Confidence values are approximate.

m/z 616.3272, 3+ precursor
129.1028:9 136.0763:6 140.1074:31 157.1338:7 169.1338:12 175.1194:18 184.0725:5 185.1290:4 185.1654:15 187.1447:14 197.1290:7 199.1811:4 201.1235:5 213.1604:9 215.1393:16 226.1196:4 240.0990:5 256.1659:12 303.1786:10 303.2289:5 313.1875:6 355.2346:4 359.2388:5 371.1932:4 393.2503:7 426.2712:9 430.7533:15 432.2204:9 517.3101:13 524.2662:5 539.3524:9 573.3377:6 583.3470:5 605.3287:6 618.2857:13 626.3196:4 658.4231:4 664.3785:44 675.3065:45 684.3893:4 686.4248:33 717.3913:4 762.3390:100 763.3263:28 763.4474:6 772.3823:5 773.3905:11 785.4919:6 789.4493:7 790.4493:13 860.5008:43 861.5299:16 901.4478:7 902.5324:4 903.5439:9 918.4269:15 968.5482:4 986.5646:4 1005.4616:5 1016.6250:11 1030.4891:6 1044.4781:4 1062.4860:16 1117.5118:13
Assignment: AK[Propionyl]GILFVGSGVSGGEEGAR
ID confidence: 85%
Also possible: anything else (prob. 15%)
Modified residues: propionylation on K2
Calculated monoisotopic mass: 1845.9585 Da
Error: +0.7 ppm
Share of listed intensity explained: 41%
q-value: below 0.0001
Protein match: 6-phosphogluconate dehydrogenase, decarboxylating (PGD, P52209)
Residues: 118-136
Organism: Homo sapiens
Neutral mass: 1845.960 Da
Order not shown by the fragments: A1-K2, G14-E15, G17-A18
Marked peaks: 175.1194 [y1], 256.1659 [b2], 303.1786 [y3], 313.1875 [b3], 355.2346 [int. K[Propionyl]GI], 393.2503 [b7(2+)], 426.2712 [b4], 432.2204 [y4], 539.3524 [b5], 618.2857 [y6], 675.3065 [y7], 686.4248 [b6], 762.3390 [y8], 785.4919 [b7], 918.4269 [y10], 986.5646 [b10], 1005.4616 [y11], 1044.4781 [y12-H2O], 1062.4860 [y12]

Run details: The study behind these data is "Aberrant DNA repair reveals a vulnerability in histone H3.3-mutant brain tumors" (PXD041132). Species sampled: Homo sapiens. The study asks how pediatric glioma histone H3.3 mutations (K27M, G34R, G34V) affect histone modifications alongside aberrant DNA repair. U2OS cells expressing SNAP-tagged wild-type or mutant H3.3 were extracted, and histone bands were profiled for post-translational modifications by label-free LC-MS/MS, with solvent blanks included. Sample details: strain: U2OS; material: cells (histone gel bands from total extract). The protease here was trypsin. Tandem mass spectra were obtained on Q Exactive HF by means of HCD fragmentation.